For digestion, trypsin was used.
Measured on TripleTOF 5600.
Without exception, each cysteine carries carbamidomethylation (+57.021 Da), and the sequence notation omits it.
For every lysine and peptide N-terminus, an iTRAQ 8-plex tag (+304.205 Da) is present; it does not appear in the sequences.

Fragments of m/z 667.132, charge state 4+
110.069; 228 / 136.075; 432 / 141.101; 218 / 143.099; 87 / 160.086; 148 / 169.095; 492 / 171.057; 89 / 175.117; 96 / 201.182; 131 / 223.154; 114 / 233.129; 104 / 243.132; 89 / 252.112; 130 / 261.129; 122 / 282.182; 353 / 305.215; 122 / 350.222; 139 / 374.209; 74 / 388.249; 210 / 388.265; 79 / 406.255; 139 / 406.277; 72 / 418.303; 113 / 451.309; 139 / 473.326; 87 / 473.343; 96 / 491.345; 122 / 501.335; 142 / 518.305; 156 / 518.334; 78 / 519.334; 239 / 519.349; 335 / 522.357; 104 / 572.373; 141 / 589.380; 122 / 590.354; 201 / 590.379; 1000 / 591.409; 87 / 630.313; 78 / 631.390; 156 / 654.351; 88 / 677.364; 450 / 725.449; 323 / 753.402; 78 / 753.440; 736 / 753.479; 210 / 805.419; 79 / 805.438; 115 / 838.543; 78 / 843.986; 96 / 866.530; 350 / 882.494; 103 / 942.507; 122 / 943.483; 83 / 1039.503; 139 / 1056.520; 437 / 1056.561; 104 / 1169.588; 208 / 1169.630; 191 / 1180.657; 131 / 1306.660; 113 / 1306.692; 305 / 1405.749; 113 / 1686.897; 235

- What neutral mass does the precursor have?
  With 1.00728 as the proton mass, (m/z − 1.00728) × 4 = 2664.499 Da.

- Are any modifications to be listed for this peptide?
  None to report.

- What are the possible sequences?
  TLAYLLPAIVHINHQPYLER - 0.99

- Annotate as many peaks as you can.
  590.38 b3
753.44 b4
169.10 int(PA)
677.36 y5
1056.52 y8
136.08 imm(Y)
282.18 int(LPA)
866.53 b5
519.35 b2
725.45 a4
1686.90 y14
110.07 imm(H)
141.10 int(PA-CO)
1169.59 y9
518.31 int(PAIVH)
631.39 int(PAIVHI)
501.34 b2-H2O
572.37 b3-H2O
406.26 b1
1039.50 y8-NH3
491.35 a2
1306.66 y10
1405.75 y11
175.12 y1
243.13 int(LE)
805.42 y6